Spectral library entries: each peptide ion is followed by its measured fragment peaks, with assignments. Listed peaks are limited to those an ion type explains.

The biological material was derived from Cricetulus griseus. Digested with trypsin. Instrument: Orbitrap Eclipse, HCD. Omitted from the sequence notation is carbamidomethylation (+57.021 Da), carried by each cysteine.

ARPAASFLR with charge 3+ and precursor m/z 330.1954
-----
(112.087 82) <imm(R-NH3)>,
(120.081 749) <imm(F)>,
(141.103 78) <internal PA-CO>,
(158.093 168) <y1-NH3>,
(169.098 95) <internal PA>,
(175.119 999) <y1>,
(207.113 319) <internal SF-CO>,
(211.120 711) <b2-NH3>,
(228.146 365) <b2>,
(235.108 113) <internal SF>,
(254.162 68) <internal RP>,
(271.177 220) <y2-NH3>,
(288.204 876) <y2>,
(325.199 59) <b3>,
(368.242 458) <a4>,
(396.237 804) <b4>,
(418.246 59) <y3-NH3>,
(435.272 526) <y3>,
(439.278 447) <a5>,
(467.273 403) <b5>,
(504.293 60) <y4-H2O>,
(522.305 566) <y4>,
(526.311 96) <a6>,
(536.296 97) <b6-H2O>,
(554.306 109) <b6>,
(575.331 77) <y5-H2O>,
(593.342 62) <y5>
-----
Estimated probability: 0.99

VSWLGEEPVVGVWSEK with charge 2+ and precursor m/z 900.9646
-----
(147.113 46) <y1>,
(159.092 708) <imm(W)>,
(169.134 55) <internal PV-CO>,
(197.129 48) <internal PV>,
(246.124 42) <internal SW-CO>,
(256.108 66) <internal SW-H2O>,
(258.145 48) <y2-H2O>,
(272.176 171) <internal WL-CO>,
(274.119 129) <internal SW>,
(276.156 36) <y2>,
(300.155 44) <internal LGE>,
(300.172 84) <internal WL>,
(316.114 60) <internal GEE>,
(355.177 692) <b3-H2O>,
(363.188 128) <y3>,
(373.189 382) <b3>,
(387.203 65) <internal SWL>,
(429.199 42) <internal LGEE>,
(444.225 39) <internal SWLG>,
(452.288 61) <internal PVVGV>,
(458.277 126) <a4>,
(468.261 41) <b4-H2O>,
(486.272 93) <b4>,
(549.268 364) <y4>,
(648.337 52) <y5>,
(654.326 45) <b6-H2O>,
(672.337 44) <b6>,
(705.357 356) <y6>,
(783.368 54) <b7-H2O>,
(801.379 48) <b7>,
(804.426 215) <y7>,
(1000.547 975) <y9>,
(1111.577 79) <y10-H2O>,
(1129.588 273) <y10>,
(1258.630 187) <y11>,
(1297.639 67) <y12-H2O>,
(1315.652 999) <y12>,
(1428.737 252) <y13>
-----
Estimated probability: 0.99

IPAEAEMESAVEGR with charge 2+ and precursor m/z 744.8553
-----
(141.102 89) <internal PA-CO>,
(169.097 147) <internal PA>,
(175.119 114) <y1>,
(183.149 130) <a2>,
(201.087 53) <internal AE>,
(211.145 143) <b2>,
(232.141 125) <y2>,
(258.145 56) <internal SAV>,
(282.182 70) <b3>,
(298.140 236) <internal PAE>,
(361.184 83) <y3>,
(369.178 142) <internal PAEA>,
(411.225 88) <b4>,
(454.267 41) <a5>,
(460.252 44) <y4>,
(482.262 68) <b5>,
(498.221 135) <internal PAEAE>,
(531.290 60) <y5>,
(618.322 215) <y6>,
(629.258 54) <internal PAEAEM>,
(679.307 91) <y13-H2O++>,
(688.312 999) <y13++>,
(747.364 217) <y7>,
(878.405 319) <y8>,
(1007.447 324) <y9>,
(1078.484 426) <y10>,
(1207.526 280) <y11>,
(1278.563 377) <y12>,
(1375.616 116) <y13>
-----
Estimated probability: 0.99

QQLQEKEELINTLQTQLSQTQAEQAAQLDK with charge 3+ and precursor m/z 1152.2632
-----
(212.103 179) <internal QT-H2O>,
(216.098 235) <internal NT>,
(230.114 383) <internal QT>,
(240.099 186) <b2-NH3>,
(242.150 237) <internal QL>,
(257.125 314) <b2>,
(258.109 142) <internal QE>,
(262.140 357) <y2>,
(311.172 154) <internal INT-H2O>,
(329.182 199) <internal INT>,
(353.183 146) <b3-NH3>,
(370.209 186) <b3>,
(375.224 402) <y3>,
(480.255 127) <b4-H2O>,
(481.243 178) <b4-NH3>,
(485.271 153) <y4-H2O>,
(503.283 396) <y4>,
(574.322 368) <y5>,
(610.284 154) <b5-NH3>,
(645.358 356) <y6>,
(718.872 236) <b12-H2O++>,
(727.878 177) <b12++>,
(756.390 207) <y7-NH3>,
(773.415 222) <y7>,
(884.448 146) <b7>,
(902.461 263) <y8>,
(973.499 593) <y9>,
(996.471 135) <b8-NH3>,
(1013.490 173) <b8>,
(1083.539 137) <y10-H2O>,
(1084.531 180) <y10-NH3>,
(1085.536 186) <y10-NH3 isotope>,
(1101.550 362) <y10>,
(1109.544 180) <b9-NH3>,
(1126.577 175) <b9>,
(1202.606 807) <y11>,
(1222.633 312) <b10-NH3>,
(1239.663 263) <b10>,
(1313.634 298) <y12-NH3>,
(1330.661 428) <y12>,
(1331.671 464) <y12 isotope>,
(1400.673 157) <y13-NH3>,
(1417.694 999) <y13>,
(1530.776 531) <y14>,
(1550.808 128) <b13-NH3>,
(1567.829 173) <b13>,
(1759.880 388) <y16>
-----
Estimated probability: 0.99

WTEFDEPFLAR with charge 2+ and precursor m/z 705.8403
-----
(159.092 661) <imm(W)>,
(175.119 173) <y1>,
(203.103 42) <internal TE-CO>,
(227.103 46) <internal EP>,
(231.098 61) <internal TE>,
(245.077 55) <internal DE>,
(246.157 129) <y2>,
(260.140 168) <a2>,
(270.124 152) <b2-H2O>,
(288.135 244) <b2>,
(359.241 64) <y3>,
(399.168 223) <b3-H2O>,
(417.178 81) <b3>,
(506.310 47) <y4>,
(603.363 908) <y5>,
(697.331 53) <prec-NH3++>,
(714.397 80) <y6-H2O>,
(732.405 459) <y6>,
(847.432 523) <y7>,
(994.501 635) <y8>,
(1105.534 79) <y9-H2O>,
(1123.543 999) <y9>,
(1224.591 479) <y10>
-----
Estimated probability: 0.99

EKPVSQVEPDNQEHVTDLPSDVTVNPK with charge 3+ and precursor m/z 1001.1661
-----
(169.134 270) <internal PV-CO>,
(197.128 207) <internal PV>,
(226.155 85) <y2-H2O>,
(240.134 523) <b2-H2O>,
(244.166 525) <y2>,
(258.145 90) <b2>,
(284.160 90) <internal PVS>,
(315.167 88) <internal VSQ>,
(341.182 144) <y3-NH3>,
(358.209 449) <y3>,
(412.219 192) <internal PVSQ>,
(436.256 84) <b4-H2O>,
(454.267 138) <b4>,
(511.288 226) <internal PVSQV>,
(558.326 144) <y5>,
(640.331 225) <internal PVSQVE>,
(657.394 166) <y6>,
(761.400 117) <y14++>,
(768.425 103) <b7>,
(809.381 135) <b14++>,
(858.913 114) <b15++>,
(879.462 89) <b8-H2O>,
(897.469 148) <b8>,
(909.445 127) <b16++>,
(915.451 525) <y25+++>,
(915.786 999) <y25+++ isotope>,
(946.971 126) <y17++>,
(956.506 755) <y9>,
(966.950 113) <b17++>,
(995.161 233) <prec-H2O+++>,
(995.495 522) <prec-NH3+++>,
(1014.489 108) <b18-H2O++>,
(1023.496 168) <b18++>,
(1044.496 90) <y19-NH3++>,
(1053.012 527) <y19++>,
(1053.514 786) <y19++ isotope>,
(1069.590 297) <y10>,
(1108.528 179) <y20-H2O++>,
(1117.530 214) <y20++>,
(1167.068 239) <y21++>,
(1184.614 172) <y11>,
(1222.587 167) <b22++>,
(1264.588 84) <b23-NH3++>,
(1274.612 413) <y23++>,
(1285.665 516) <y12>,
(1372.673 334) <y25++>,
(1373.172 696) <y25++ isotope>,
(1384.732 221) <y13>,
(1480.684 92) <b13>,
(1521.791 103) <y14>
-----
Estimated probability: 0.99